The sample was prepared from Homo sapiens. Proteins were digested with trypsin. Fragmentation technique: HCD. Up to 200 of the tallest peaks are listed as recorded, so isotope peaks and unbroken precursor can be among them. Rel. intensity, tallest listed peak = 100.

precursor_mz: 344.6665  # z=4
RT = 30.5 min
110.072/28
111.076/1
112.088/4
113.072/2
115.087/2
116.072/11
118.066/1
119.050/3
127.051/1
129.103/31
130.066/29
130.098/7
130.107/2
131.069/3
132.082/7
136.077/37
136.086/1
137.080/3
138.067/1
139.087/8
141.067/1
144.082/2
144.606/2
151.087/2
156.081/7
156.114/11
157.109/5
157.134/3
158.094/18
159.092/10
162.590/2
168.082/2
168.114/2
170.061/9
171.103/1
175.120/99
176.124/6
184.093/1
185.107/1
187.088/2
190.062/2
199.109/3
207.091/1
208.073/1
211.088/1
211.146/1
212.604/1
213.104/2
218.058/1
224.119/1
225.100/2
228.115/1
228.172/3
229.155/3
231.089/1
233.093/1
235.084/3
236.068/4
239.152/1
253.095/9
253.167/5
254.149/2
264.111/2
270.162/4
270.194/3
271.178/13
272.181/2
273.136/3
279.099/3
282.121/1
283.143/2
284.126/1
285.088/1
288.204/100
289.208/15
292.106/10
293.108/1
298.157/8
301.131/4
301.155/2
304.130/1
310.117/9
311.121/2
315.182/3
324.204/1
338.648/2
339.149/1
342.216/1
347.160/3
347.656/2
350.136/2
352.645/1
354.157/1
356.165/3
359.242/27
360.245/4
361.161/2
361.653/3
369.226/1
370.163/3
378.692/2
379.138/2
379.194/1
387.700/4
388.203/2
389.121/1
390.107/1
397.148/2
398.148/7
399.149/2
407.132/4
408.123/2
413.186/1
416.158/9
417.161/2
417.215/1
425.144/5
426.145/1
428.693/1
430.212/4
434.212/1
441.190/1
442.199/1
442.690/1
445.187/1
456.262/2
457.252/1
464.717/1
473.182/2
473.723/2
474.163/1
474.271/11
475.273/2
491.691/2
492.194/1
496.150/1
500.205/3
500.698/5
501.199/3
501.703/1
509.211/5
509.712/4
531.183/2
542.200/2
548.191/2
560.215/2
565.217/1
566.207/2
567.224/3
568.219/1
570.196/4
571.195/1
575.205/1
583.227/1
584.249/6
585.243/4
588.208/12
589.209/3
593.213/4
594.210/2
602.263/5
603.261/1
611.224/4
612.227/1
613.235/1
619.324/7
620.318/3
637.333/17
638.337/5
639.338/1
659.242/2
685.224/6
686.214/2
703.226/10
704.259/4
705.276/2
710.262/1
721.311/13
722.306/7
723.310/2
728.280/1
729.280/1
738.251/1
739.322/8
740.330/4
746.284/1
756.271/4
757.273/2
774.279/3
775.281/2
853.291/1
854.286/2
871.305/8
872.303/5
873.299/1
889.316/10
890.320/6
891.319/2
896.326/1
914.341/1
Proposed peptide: KWDGDHYDALR - near certain
Calculated mass: 1374.6317 Da; Intensity explained: 58%; Cleavages seen: 8 of 10; Protein match: WD and tetratricopeptide repeats protein 1 (WDTC1, Q8N5D0); Location: 410-420; Taxon: Homo sapiens; Neutral mass: 1374.637 Da
Peak labels: 288.20 -> y2 | 175.12 -> y1 | 136.08 -> Y immonium | 110.07 -> H immonium | 359.24 -> y3 | 158.09 -> b2^2 | 637.33 -> y5 | 289.21 -> y2 13C | 721.31 -> b6-H2O | 271.18 -> y2-NH3 | 474.27 -> y4 | 159.09 -> W immonium | 253.10 -> int DH | 416.16 -> int DHY | 310.12 -> int GDH | 298.16 -> b2-NH3 | 739.32 -> b6 | 619.32 -> y5-H2O | 584.25 -> b5-H2O | 176.12 -> y1 13C | 509.21 -> b8^2 | 157.11 -> y1-H2O | 638.34 -> y5 13C | 602.26 -> b5 | 425.14 -> int DGDH | 500.70 -> b8-NH3^2 | 360.25 -> y3 13C | 112.09 -> R-NH3 immonium | 509.71 -> b8^2 13C | 740.33 -> b6 13C | 301.13 -> int HY | 387.70 -> y6^2 | 585.24 -> b5-NH3 | 430.21 -> b3 | 273.14 -> int HY-CO | 137.08 -> Y immonium 13C | 279.10 -> int YD | 500.21 -> b8-H2O^2 | 620.32 -> y5-NH3 | 315.18 -> b2 | 361.65 -> b6-NH3^2 | 370.16 -> b6^2 | 501.20 -> b8-NH3^2 13C | 270.19 -> y2-H2O | 456.26 -> y4-H2O | 272.18 -> y2-NH3 13C | 361.16 -> b6-H2O^2 | 475.27 -> y4 13C | 388.20 -> y6^2 13C | 531.18 -> int DHYD | 417.16 -> int DHY 13C | 473.72 -> y8^2 | 225.10 -> int DH-CO | 144.61 -> y2^2 | 378.69 -> y6-H2O^2 | 311.12 -> int GDH 13C | 473.18 -> int GDHY | 350.14 -> int YDA | 474.16 -> int WDGD | 442.69 -> b7-H2O^2 | 111.08 -> H immonium 13C | 426.15 -> int DGDH 13C | 342.22 -> y3-NH3 | 639.34 -> y5 13C2 | 464.72 -> y8-H2O^2 | 603.26 -> b5 13C | 501.70 -> b8-NH3^2 13C2 | 379.19 -> y6-H2O^2 13C | 413.19 -> b3-NH3